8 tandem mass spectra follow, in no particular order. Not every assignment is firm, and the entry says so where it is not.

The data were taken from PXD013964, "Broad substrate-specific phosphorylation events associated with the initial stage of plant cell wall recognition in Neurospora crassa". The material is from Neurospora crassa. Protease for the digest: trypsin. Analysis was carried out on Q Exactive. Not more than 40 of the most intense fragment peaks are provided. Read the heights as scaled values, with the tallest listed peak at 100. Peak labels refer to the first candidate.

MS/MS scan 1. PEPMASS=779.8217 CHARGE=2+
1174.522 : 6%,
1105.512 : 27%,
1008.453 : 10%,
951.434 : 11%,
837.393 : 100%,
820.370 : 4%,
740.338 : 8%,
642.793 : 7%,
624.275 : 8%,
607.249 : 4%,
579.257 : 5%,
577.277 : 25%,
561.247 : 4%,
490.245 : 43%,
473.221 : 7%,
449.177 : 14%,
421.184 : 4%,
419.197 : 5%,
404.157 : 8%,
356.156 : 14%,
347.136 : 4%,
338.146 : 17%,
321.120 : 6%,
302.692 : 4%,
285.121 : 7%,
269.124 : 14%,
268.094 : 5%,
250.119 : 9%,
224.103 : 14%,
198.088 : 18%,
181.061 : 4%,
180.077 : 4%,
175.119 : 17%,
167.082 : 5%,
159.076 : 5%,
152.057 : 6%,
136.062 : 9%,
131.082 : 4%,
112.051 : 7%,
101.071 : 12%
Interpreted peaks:
ion	m/z
y1	175.119
y4	490.245
y5	577.277
y6	740.338
y7	837.393
y7^2+	419.197
y8	951.434
y9	1008.453
y10	1105.512
b2	159.076
y4-17	473.221
y7-17	820.370
y11-98	1174.522
b3-18	269.124
b4-98	356.156
b7-98	624.275
a2	131.082
Q immonium	101.071
Peptide call: ASQS(ph)PGNPYSPSMR - secure
Formula: C61H96N19O25PS
Share of listed intensity explained: 66%

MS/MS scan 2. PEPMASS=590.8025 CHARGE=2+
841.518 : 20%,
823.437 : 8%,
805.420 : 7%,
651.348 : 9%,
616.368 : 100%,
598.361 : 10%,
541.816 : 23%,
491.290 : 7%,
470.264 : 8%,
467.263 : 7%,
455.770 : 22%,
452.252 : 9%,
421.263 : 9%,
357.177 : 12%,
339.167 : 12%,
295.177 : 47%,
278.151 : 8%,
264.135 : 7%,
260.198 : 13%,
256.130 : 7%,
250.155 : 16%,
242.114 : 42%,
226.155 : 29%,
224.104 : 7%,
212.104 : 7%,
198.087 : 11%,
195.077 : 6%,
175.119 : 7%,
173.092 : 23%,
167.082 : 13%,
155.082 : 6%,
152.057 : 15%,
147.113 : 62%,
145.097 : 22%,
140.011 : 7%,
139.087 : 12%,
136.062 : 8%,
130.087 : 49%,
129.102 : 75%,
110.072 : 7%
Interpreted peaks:
ion	m/z
y1	147.113
y2	260.198
y6	616.368
y8	841.518
y8^2+	421.263
b2	173.092
y1-18	129.102
y1-17	130.087
y6-18	598.361
y9-98^2+	455.770
y10-98^2+	491.290
b2-18	155.082
b3-98	242.114
b4-98	339.167
b5-98	467.263
b9-98	823.437
a2	145.097
prec-98^2+	541.816
internal PK	226.155
internal PGT	256.130
internal PGTT	357.177
internal PGTTI	470.264
Peptide call: TAS(ph)PKPGTTIK - secure
Formula: C48H86N13O19P
Share of listed intensity explained: 74%

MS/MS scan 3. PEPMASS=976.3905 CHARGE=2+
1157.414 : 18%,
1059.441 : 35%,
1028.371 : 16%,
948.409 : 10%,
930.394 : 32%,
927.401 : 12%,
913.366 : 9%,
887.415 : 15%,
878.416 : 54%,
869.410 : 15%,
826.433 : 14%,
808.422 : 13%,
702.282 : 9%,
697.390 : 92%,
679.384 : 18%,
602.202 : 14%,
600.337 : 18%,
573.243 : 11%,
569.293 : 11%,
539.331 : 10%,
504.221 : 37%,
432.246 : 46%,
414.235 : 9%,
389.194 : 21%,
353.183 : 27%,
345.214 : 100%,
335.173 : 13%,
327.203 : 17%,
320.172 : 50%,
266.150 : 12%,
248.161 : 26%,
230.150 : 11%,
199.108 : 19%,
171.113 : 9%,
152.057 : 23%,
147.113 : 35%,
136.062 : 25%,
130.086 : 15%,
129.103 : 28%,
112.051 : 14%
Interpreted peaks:
ion	m/z
y1	147.113
y2	248.161
y3	345.214
y4	432.246
y6	600.337
y7	697.390
y8	826.433
b2	320.172
b4	602.202
y1-18	129.103
y1-17	130.086
y2-18	230.150
y3-18	327.203
y4-18	414.235
y7-18	679.384
y8-18	808.422
b3-98	389.194
b4-98	504.221
b8-98	1028.371
b9-98	1157.414
prec-98^2+	927.401
internal PT-28	171.113
internal PT	199.108
internal PPA	266.150
internal PPAS	353.183
Peptide call: RYS(ph)DS(ph)EIDEPPASPTK - secure
Formula: C76H120N20O36P2
Share of listed intensity explained: 70%

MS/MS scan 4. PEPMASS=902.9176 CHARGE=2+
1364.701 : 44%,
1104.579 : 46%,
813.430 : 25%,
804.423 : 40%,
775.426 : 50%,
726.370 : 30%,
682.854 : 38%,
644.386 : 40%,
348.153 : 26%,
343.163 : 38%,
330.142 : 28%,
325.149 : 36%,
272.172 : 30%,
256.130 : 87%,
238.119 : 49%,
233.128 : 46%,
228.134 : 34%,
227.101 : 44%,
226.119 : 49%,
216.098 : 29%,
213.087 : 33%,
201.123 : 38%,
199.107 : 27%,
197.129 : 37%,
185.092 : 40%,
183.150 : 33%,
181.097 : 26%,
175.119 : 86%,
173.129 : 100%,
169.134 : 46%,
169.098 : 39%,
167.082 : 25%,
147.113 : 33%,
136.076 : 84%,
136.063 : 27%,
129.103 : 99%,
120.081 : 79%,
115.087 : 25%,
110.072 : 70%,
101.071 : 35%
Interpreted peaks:
ion	m/z
y1	147.113
y6	644.386
y7	775.426
y10	1104.579
y12	1364.701
y12^2+	682.854
y13^2+	726.370
y1-18	129.103
b3-98	256.130
b4-98	343.163
internal GLG	228.134
internal SPY	348.153
Y immonium	136.076
Peptide call: S(ph)SVSPYSLEMGLGNRK - uncertain; SS(ph)VSPYSLEMGLGNRK - uncertain; SSVS(ph)PYSLEMGLGNRK - outside chance

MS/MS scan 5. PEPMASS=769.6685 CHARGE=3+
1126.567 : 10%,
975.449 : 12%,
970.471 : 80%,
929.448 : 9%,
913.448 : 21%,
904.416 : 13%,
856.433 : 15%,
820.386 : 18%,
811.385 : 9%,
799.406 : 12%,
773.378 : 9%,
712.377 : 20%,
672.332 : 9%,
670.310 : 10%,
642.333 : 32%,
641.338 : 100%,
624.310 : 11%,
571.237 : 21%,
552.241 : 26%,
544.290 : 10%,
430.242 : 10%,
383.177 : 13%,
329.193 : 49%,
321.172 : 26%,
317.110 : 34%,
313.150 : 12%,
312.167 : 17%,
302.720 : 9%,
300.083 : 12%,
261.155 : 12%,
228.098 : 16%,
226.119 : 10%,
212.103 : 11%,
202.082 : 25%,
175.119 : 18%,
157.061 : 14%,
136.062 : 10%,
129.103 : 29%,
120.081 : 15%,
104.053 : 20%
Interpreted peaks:
ion	m/z
y1	175.119
y3	329.193
y4	430.242
y5	544.290
y6	641.338
y6^2+	321.172
y7	712.377
y8	799.406
y9	856.433
y10	913.448
y11	970.471
y13	1126.567
y18^2+	820.386
y3-17	312.167
y6-17	624.310
y18-18^2+	811.385
b2-18	157.061
b3-18	228.098
internal GGS	202.082
internal PN	212.103
internal PNT	313.150
internal PPMG	383.177
internal PPMGMG	571.237
M immonium	104.053
Peptide call: SSASS(ph)PAPPMGMGVGGGSAPNTPGR - uncertain; SS(ph)ASSPAPPMGMGVGGGSAPNTPGR - outside chance; S(ph)SASSPAPPMGMGVGGGSAPNTPGR - outside chance; SSAS(ph)SPAPPMGMGVGGGSAPNTPGR - outside chance

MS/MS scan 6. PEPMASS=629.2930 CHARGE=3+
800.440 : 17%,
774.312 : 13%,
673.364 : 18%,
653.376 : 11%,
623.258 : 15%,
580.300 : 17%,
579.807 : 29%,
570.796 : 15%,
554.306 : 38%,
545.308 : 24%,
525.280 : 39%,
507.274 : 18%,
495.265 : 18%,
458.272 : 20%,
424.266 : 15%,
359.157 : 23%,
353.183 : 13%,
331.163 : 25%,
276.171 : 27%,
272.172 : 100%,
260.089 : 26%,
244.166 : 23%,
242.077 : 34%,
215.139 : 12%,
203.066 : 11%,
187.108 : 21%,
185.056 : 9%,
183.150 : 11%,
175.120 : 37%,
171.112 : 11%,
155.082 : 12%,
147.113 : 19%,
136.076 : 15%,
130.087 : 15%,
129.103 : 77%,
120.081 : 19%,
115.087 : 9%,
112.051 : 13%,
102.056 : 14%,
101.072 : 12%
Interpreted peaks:
ion	m/z
y1	175.120
y4	458.272
y5	545.308
y6	673.364
b2	203.066
b2-18	185.056
Q immonium	101.072
Y immonium	136.076
Peptide call: SDIYNAT(ph)PTGLQSPVSR - favoured; SDIYNATPT(ph)GLQSPVSR - outside chance; SDIY(ph)NATPTGLQSPVSR - outside chance

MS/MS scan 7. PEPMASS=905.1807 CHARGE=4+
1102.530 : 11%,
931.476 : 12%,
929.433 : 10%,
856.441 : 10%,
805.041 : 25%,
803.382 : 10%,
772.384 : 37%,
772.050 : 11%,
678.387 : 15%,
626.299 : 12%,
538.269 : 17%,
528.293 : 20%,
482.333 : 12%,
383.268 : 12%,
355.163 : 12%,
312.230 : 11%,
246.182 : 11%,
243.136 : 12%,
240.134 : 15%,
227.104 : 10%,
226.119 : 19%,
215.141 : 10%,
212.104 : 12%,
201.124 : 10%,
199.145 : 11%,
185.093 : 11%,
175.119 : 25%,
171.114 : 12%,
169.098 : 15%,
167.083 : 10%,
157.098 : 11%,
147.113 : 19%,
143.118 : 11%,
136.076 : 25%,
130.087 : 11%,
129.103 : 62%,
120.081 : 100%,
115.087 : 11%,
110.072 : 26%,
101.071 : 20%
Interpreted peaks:
ion	m/z
y1	175.119
y6	528.293
b6-98	626.299
internal PGA	226.119
Q immonium	101.071
H immonium	110.072
F immonium	120.081
Y immonium	136.076
Peptide call: DSRPTS(ph)PHNVSSPVTYRPMDPQNFLSVPGAAGR - outside chance; DSRPTSPHNVSSPVTYRPMDPQNFLS(ph)VPGAAGR - outside chance; DS(ph)RPTSPHNVSSPVTYRPMDPQNFLSVPGAAGR - outside chance; DSRPTSPHNVSS(ph)PVTYRPMDPQNFLSVPGAAGR - outside chance

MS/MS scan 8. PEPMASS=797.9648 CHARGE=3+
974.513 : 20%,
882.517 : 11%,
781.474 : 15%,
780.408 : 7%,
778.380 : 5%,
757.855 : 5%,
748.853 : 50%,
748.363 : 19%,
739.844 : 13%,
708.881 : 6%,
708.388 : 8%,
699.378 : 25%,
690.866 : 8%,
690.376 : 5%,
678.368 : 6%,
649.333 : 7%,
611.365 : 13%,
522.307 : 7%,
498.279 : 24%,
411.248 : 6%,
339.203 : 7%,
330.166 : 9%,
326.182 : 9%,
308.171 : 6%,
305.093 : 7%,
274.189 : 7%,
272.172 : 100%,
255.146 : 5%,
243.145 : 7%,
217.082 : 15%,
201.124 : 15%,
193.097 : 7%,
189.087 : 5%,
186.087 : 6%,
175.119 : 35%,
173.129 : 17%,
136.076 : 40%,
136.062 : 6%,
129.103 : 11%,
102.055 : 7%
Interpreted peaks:
ion	m/z
y1	175.119
y2	272.172
y5	649.333
y6	778.380
b2	217.082
b3	330.166
y2-17	255.146
a2	189.087
E immonium	102.055
Y immonium	136.076
Peptide call: SELVES(ph)DTEDEGY(ph)EVYDPR - outside chance; SELVES(ph)DT(ph)EDEGYEVYDPR - outside chance; SELVESDT(ph)EDEGY(ph)EVYDPR - outside chance